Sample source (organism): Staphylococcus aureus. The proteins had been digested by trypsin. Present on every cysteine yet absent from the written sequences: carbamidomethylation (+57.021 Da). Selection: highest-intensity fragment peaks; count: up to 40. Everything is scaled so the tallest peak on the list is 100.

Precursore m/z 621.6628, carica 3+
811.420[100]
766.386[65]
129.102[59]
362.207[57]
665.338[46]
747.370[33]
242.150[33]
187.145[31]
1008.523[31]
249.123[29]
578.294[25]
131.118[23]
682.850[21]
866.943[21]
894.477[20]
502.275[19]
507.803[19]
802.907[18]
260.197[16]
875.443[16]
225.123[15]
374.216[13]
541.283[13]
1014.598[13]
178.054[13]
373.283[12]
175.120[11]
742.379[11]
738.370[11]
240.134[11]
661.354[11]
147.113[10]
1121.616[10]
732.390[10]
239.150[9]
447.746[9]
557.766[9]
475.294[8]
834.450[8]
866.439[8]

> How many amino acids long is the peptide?
The peptide has 15 residues.

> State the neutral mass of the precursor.
The neutral mass is 1861.967 Da, from (m/z − 1.00728) × 3.

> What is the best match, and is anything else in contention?
#1 IQKENEINKTYQAQR (0.99)

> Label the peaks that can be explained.
175.120 y1 | 225.123 b2-NH3 | 242.150 b2 | 374.216 y3 | 447.746 y7^2+ | 502.275 y4 | 541.283 y13^3+ | 665.338 y5 | 682.850 y11^2+ | 738.370 y12-H2O^2+ | 742.379 b6 | 747.370 y12^2+ | 766.386 y6 | 802.907 y13-NH3^2+ | 811.420 y13^2+ | 866.439 y14-H2O^2+ | 866.943 y14-NH3^2+ | 875.443 y14^2+ | 894.477 y7 | 1008.523 y8 | 1121.616 y9